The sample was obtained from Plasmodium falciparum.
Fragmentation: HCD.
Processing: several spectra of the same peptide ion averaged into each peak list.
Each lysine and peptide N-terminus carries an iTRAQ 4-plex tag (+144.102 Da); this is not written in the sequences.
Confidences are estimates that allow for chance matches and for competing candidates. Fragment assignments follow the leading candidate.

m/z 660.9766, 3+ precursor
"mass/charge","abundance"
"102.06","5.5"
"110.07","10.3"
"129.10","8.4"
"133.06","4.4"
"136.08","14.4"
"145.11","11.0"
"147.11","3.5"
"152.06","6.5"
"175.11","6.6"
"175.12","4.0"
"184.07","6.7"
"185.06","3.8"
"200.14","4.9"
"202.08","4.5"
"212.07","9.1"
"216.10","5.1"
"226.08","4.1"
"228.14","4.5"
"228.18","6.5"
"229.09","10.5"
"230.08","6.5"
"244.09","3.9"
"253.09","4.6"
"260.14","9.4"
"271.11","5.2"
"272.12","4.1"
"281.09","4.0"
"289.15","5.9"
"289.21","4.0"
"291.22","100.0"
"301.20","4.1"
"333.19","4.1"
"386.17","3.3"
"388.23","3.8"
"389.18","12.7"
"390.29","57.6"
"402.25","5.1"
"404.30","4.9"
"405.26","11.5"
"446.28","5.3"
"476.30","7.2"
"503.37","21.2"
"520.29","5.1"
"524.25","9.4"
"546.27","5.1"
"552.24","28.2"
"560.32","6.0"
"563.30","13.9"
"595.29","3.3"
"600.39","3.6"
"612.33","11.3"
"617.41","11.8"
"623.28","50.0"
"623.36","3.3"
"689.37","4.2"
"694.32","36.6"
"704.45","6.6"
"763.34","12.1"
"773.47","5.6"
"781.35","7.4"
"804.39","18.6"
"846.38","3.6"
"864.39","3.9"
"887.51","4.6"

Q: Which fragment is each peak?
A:
291.22: y1+ +K
390.29: y2+ +V
503.37: y3+ +L
617.41: y4+ +N
704.45: y5+ +S
260.14: b1+ +D
389.18: b2+ +E
552.24: b3+ +Y
623.28: b4+ +A
694.32: b5+ +A
781.35: b6+ +S
600.39: y4-NH3+
773.47: y6-H3PO4+
887.51: y7-H3PO4+
763.34: b6-H2O+
864.39: b7-H2O+
524.25: a3+
595.29: a4+
184.07: int(SN-H2O)
200.14: int(NL-CO)
202.08: int(SN)
216.10: int(TN)
228.14: int(NL)
229.09: int(NN)
102.06: imm E
136.08: imm Y
145.11: tag ion

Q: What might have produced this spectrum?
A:
1. DEYAASTNNS[Phospho]SNLVK, probable, 85%
2. DEYAASTNNSS[Phospho]NLVK, unlikely, 10%